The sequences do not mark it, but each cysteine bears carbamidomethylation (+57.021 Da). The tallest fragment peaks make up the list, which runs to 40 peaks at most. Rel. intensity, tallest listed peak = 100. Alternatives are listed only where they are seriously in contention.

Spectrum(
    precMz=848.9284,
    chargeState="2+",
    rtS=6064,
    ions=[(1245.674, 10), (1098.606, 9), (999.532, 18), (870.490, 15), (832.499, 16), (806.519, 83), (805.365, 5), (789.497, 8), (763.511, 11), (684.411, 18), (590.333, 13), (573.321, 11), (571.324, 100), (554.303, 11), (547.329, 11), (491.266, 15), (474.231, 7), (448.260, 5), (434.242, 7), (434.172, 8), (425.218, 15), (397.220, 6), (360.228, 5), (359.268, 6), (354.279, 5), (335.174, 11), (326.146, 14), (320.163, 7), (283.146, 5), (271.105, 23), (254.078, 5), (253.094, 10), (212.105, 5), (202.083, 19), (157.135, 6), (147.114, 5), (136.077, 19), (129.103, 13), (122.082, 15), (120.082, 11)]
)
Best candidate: NSSYFVEWIPNNVK, almost certain, 99%
Modifications: none
Calculated mass: 1695.8257 Da
Error: +9.8 ppm
Bonds covered: 9 of 13
Observed mass: 1695.842 Da
Order not shown by the fragments: N1-S2, S3-Y4, P10-N11, N12-V13
Ions assigned:
120.082,immonium F
129.103,y1-H2O
136.077,immonium Y
147.114,y1
202.083,b2
212.105,int(PN)
271.105,b3-H2O
326.146,int(PNN)
360.228,y3
425.218,int(PNNV)
434.172,b4-H2O
491.266,y8-H2O++
554.303,y5-NH3
571.324,y5
684.411,y6
870.490,y7
999.532,y8
1098.606,y9
1245.674,y10

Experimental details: Organisms in this study: Ixodes scapularis and Oryctolagus cuniculus. Sample details: extract: urea protein extract, trypsin digest. The sample was digested using trypsin. Measured on Q Exactive HF.